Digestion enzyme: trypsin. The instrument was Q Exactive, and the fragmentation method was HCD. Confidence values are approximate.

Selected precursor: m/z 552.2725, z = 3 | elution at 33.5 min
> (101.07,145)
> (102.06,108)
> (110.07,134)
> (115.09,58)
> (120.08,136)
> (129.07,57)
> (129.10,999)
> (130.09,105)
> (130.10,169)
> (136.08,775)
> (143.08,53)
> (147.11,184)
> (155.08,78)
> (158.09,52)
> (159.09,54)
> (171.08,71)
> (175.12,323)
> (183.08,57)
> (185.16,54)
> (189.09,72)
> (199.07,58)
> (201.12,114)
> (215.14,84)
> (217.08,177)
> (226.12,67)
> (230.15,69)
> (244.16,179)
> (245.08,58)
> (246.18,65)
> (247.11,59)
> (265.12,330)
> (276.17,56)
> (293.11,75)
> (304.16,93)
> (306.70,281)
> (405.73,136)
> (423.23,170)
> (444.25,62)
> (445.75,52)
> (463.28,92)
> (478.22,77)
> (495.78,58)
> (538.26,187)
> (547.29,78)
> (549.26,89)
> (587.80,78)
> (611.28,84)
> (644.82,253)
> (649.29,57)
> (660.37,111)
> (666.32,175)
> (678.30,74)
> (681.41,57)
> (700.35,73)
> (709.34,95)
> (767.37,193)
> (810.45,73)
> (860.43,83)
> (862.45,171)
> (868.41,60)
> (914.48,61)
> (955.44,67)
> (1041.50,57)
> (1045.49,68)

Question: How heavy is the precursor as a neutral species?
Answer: That works out to 1653.796 Da: (m/z − 1.00728) × 3.

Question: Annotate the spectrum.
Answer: 175.12 [y1 +R], 276.17 [y2 +T], 423.23 [y3 +F], 538.26 [y4 +D], 666.32 [y5 +Q], 767.37 [y6 +T], 868.41 [y7 +T], 955.44 [y8 +S], 478.22 [y8++], 230.15 [b2 +TK], 158.09 [y1-NH3], 649.29 [y5-NH3], 101.07 [imm. Q], 120.08 [imm. F]

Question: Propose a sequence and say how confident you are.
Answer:
#1 TKDLGGQSTTQDFTR 0.99

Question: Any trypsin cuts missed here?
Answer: The peptide has 1, after K2.

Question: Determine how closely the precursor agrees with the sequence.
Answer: Since the calculated m/z is 552.2726, the error works out to -0.1 ppm.

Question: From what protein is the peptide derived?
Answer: Isocitric dehydrogenase subunit beta (Idh3b, Q9VD58), residues 349 to 363.